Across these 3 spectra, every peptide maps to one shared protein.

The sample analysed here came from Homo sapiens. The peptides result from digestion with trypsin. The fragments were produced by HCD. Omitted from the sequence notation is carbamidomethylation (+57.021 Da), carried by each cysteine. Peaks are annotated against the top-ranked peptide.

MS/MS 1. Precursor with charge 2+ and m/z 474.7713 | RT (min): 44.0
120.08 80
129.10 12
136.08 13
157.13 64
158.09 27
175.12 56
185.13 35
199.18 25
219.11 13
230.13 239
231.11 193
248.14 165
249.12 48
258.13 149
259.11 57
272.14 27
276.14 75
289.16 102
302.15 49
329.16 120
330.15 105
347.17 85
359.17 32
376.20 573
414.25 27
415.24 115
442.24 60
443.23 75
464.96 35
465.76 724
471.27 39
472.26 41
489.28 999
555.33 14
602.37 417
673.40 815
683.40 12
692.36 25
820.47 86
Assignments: 175.12: y1, 289.16: y3, 376.20: y4, 489.28: y5, 602.37: y6, 673.40: y7, 820.47: y8, 276.14: b2, 347.17: b3, 158.09: y1-17, 272.14: y3-17, 359.17: y4-17, 471.27: y5-18, 472.26: y5-17, 258.13: b2-18, 259.11: b2-17, 329.16: b3-18, 330.15: b3-17, 442.24: b4-18, 443.23: b4-17, 555.33: b5-18, 248.14: a2, 465.76: precursor-18^2, 157.13: int. AI-28, 185.13: int. AI, 219.11: int. FA, 120.08: immonium F
Putative peptide: QFAILSGGR
Confidence in the match: 0.99

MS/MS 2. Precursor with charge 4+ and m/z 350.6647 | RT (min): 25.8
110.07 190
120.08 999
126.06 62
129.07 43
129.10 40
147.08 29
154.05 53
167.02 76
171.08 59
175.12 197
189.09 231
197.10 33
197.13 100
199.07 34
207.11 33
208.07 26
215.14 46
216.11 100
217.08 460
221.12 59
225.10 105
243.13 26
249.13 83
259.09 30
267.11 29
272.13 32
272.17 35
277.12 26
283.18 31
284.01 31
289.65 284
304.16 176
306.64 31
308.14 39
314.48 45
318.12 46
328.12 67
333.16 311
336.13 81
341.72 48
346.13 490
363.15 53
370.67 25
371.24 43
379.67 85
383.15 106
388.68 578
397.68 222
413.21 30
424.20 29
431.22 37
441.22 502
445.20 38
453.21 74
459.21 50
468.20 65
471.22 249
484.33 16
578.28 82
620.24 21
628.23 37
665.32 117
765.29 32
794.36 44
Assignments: 175.12: y1, 304.16: y2, 441.22: y3, 221.12: y3^2, 578.28: y4, 289.65: y4^2, 665.32: y5, 333.16: y5^2, 794.36: y6, 397.68: y6^2, 471.22: y7^2, 314.48: y7^3, 217.08: b2, 346.13: b3, 459.21: b4, 424.20: y3-17, 388.68: y6-18^2, 199.07: b2-18, 328.12: b3-18, 189.09: a2, 431.22: a4, 197.10: int. SH-28, 215.14: int. EI-28, 225.10: int. SH, 243.13: int. EI, 249.13: int. FE-28, 259.09: int. EE, 267.11: int. HE, 277.12: int. FE, 110.07: immonium H, 120.08: immonium F
Putative peptide: SEEIFESHHER
Confidence in the match: 0.99

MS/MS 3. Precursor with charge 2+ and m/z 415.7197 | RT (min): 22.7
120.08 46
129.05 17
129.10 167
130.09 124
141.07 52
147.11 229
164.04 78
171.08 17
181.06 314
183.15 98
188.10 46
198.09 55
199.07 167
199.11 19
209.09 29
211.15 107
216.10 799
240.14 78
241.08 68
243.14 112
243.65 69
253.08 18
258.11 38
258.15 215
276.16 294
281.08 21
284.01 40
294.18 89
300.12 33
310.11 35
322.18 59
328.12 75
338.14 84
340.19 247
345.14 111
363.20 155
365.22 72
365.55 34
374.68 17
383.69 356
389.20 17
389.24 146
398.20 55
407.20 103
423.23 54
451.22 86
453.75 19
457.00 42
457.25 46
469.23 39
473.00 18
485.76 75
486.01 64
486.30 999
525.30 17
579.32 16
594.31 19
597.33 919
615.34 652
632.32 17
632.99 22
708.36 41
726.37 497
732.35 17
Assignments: 147.11: y1, 276.16: y2, 389.24: y3, 486.30: y4, 243.65: y4^2, 615.34: y5, 216.10: b2, 345.14: b3, 129.10: y1-18, 130.09: y1-17, 258.15: y2-18, 597.33: y5-18, 726.37: y6-17, 363.20: y6-18^2, 198.09: b2-18, 199.07: b2-17, 328.12: b3-17, 188.10: a2, 407.20: precursor-17^2, 183.15: int. PL-28, 211.15: int. PL, 243.14: int. LE, 258.11: int. QE, 322.18: int. EPL-18, 340.19: int. EPL, 469.23: int. EPLE
Putative peptide: SQEPLEK
Confidence in the match: 0.99

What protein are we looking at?
Probable guanine nucleotide exchange factor MCF2L2 (MCF2L2, Q86YR7).

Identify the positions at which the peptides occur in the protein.
QFAILSGGR (48-56), SQEPLEK (370-376), SEEIFESHHER (593-603).

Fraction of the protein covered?
2%, that is 27 of 1114 residues.